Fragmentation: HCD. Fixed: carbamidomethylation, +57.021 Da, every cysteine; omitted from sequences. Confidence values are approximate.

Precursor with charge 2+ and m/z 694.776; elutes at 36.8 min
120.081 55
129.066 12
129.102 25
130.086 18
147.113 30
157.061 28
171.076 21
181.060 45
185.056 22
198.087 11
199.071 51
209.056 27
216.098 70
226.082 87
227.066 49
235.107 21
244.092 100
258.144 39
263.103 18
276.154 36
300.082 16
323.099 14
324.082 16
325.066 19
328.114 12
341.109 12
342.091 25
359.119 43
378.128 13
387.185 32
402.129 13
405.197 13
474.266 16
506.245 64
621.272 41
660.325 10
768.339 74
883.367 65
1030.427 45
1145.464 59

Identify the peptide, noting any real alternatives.
NEDFDFDTEEK (99%)

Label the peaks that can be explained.
147.113 -> y1+ | 276.154 -> y2+ | 405.197 -> y3+ | 506.245 -> y4+ | 621.272 -> y5+ | 768.339 -> y6+ | 883.367 -> y7+ | 1030.427 -> y8+ | 1145.464 -> y9+ | 244.092 -> b2+ | 359.119 -> b3+ | 129.102 -> y1-H2O+ | 130.086 -> y1-NH3+ | 258.144 -> y2-H2O+ | 387.185 -> y3-H2O+ | 226.082 -> b2-H2O+ | 227.066 -> b2-NH3+ | 341.109 -> b3-H2O+ | 342.091 -> b3-NH3+ | 216.098 -> a2+ | 235.107 -> internal-DF-CO | 263.103 -> internal-DF | 378.128 -> internal-DFD | 120.081 -> imm F

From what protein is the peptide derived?
Putative ankyrin repeat domain-containing protein 26-like protein (ANKRD26P1, Q6NSI1), residues 282 to 292.

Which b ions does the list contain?
b2 and b3.

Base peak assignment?
The identity of the m/z 244.092 peak is b2+: the first 2 residues (NE), charge 1+.